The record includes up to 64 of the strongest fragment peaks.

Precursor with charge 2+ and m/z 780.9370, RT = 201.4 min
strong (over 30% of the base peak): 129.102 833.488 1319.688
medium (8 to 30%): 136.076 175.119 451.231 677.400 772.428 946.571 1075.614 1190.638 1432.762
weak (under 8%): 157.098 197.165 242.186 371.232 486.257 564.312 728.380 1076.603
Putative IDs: {"KLEDELGVLIFER": "99%"}
Mods: none; Chemical formula: C71H117N17O22; Calculated mass: 1559.8559 Da; Error: +2.3 ppm; Explained intensity: 96%; Protein match: Oxidative and nitrosative stress transcriptional dual regulator (oxyR, Q88C74); Position in protein: 38-50
Peak assignments:
- GV-CO internal, 129.102
- GV internal, 157.098
- y1, 175.119
- b2, 242.186
- b3, 371.232
- y3, 451.231
- b4, 486.257
- y4, 564.312
- y5, 677.400
- b6, 728.380
- prec-NH3^2, 772.428
- y7, 833.488
- y8, 946.571
- y9, 1075.614
- y10, 1190.638
- y11, 1319.688
- y12, 1432.762

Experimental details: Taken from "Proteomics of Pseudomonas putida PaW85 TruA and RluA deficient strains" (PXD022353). Sample: Pseudomonas putida KT2440. Sample details: strain: PaW85 (KT2440 isogenic); material: whole cells; genotype: truA deletion; medium: M9 glucose + casamino acids; time: mid-log phase. The proteins had been digested by trypsin. MS/MS acquired on LTQ Orbitrap XL.